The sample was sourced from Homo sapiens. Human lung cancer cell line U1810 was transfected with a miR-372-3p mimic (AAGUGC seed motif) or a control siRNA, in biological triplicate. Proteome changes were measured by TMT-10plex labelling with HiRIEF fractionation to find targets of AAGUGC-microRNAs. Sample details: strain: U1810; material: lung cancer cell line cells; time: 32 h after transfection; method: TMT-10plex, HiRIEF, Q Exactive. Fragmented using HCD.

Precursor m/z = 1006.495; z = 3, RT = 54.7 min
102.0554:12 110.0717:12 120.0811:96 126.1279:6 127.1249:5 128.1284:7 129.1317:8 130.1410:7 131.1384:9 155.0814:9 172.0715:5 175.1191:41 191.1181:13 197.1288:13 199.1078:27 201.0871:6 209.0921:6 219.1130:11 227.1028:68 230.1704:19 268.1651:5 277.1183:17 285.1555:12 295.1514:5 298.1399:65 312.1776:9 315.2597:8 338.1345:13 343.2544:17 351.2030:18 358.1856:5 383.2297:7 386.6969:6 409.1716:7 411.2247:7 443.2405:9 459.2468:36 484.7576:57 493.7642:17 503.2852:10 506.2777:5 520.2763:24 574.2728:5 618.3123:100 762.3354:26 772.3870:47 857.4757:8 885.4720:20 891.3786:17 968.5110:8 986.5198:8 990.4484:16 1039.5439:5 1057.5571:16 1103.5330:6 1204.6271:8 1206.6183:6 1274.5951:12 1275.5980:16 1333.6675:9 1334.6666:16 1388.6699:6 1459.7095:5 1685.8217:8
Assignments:
175.12: y1 +R
312.18: y2 +H
459.25: y3 +F
574.27: y4 +D
762.34: y6 +GM
891.38: y7 +E
990.45: y8 +V
1103.53: y9 +L
1274.60: y11 +GN
295.15: y2-NH3
268.17: internal PGL
285.16: internal LGN
298.14: internal PEA
411.22: internal PEAL
102.06: imm(E)
110.07: imm(H)
120.08: imm(F)
1275.60: y11 iso1
Putative IDs:
1. TKIC(cam)DPGLTAFEPEALGNLVEGMDFHR	0.90
PTMs: carbamidomethylation on C4
Elemental formula: C132H205N35O42S2
Protein: Calcium/calmodulin-dependent protein kinase type II subunit delta (CAMK2D, Q13557)
Location: 370-396
Organism: Homo sapiens